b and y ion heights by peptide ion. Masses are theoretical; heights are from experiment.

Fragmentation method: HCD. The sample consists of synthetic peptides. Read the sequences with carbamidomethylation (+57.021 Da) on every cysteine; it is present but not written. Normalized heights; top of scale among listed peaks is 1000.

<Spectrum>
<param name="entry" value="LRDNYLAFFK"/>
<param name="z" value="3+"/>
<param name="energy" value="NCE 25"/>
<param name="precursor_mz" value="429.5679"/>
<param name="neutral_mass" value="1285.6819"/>
<x>147.11 193.11 221.13 250.13 256.65 270.19 294.18 313.19 331.67 385.22 388.21 394.72 441.25 499.26 512.29 587.31 625.37 662.33 775.41 788.43 846.45 993.52</x>
<i>91 1 10 12 32 12 281 32 63 16 9 5 219 371 1000 11 235 870 52 7 12 2</i>
<annotation>"y1" "b3^2" "y3^2" "b4^2" "y4^2" "b2" "y2" "y5^2" "b5^2" "b3" "b6^2" "y6^2" "y3" "b4" "y4" "y9^2" "y5" "b5" "b6" "y6" "b7" "b8"</annotation>
</Spectrum>

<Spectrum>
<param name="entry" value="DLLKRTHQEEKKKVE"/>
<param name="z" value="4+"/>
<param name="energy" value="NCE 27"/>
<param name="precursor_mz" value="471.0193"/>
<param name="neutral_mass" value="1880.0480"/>
<x>148.06 229.12 247.13 252.16 316.21 380.73 432.76 445.25 460.25 503.32 509.28 513.96 545.65 551.65 561.31 578.67 625.83 689.88</x>
<i>226 114 20 19 211 129 21 40 101 39 29 309 106 1000 212 167 206 19</i>
<annotation>"y1" "b2" "y2" "y4^2" "y5^2" "y6^2" "b7^2" "y7^2" "b11^3" "y4" "y8^2" "y12^3" "b13^3" "y13^3" "b9^2" "b14^3" "b10^2" "b11^2"</annotation>
</Spectrum>

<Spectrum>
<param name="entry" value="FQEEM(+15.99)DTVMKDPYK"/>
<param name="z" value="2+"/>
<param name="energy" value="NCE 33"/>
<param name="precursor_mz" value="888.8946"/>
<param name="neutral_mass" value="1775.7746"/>
<x>147.11 276.13 310.18 405.18 407.23 522.26 534.22 650.35 751.33 781.39 796.28 815.36 815.84 880.46 981.51 996.40 1096.53 1243.57 1370.56 1372.61 1501.65 1630.68</x>
<i>206 513 148 123 1000 178 62 138 87 234 31 34 32 100 154 32 119 80 145 72 100 33</i>
<annotation>"y1" "b2" "y2" "b3" "y3" "y4" "b4" "y5" "y12^2" "y6" "b6" "y13^2" "b13^2" "y7" "y8" "b8" "y9" "y10" "b11" "y11" "y12" "b13"</annotation>
</Spectrum>

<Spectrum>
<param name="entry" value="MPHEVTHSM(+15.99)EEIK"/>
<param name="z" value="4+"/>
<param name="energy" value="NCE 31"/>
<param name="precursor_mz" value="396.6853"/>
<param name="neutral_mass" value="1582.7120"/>
<x>147.11 260.20 348.16 389.24 445.21 452.55 484.90 495.73 518.28 533.73 545.27 598.25 609.79 665.32 678.32 752.35 889.41 990.46 1089.52</x>
<i>1000 860 127 97 161 410 262 170 166 74 63 89 178 89 302 338 72 114 43</i>
<annotation>"y1" "y2" "b6^2" "y3" "y7^2" "y11^3" "y12^3" "y8^2" "y4" "b9^2" "y9^2" "b10^2" "y10^2" "y5" "y11^2" "y6" "y7" "y8" "y9"</annotation>
</Spectrum>

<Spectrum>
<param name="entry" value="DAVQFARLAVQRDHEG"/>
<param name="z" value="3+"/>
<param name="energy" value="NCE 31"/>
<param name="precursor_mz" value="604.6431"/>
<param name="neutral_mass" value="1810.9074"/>
<x>187.07 205.08 286.14 342.14 394.71 414.20 420.70 451.25 456.22 457.17 486.77 561.27 590.81 613.27 626.33 678.38 699.87 735.89 741.33 763.89 788.40 804.42 813.43 840.40 848.95 901.49 911.43 972.53 1024.52 1071.59</x>
<i>464 21 124 31 40 23 22 14 9 7 7 11 32 23 158 15 558 83 82 1000 20 169 394 67 15 16 23 27 15 7</i>
<annotation>"b2" "y2" "b3" "y3" "b7^2" "b4" "y7^2" "b8^2" "y8^2" "y4" "b9^2" "b5" "y10^2" "y5" "y11^2" "b12^2" "y12^2" "b13^2" "y6" "y13^2" "b7" "b14^2" "y14^2" "y7" "y15^2" "b8" "y8" "b9" "y9" "b10"</annotation>
</Spectrum>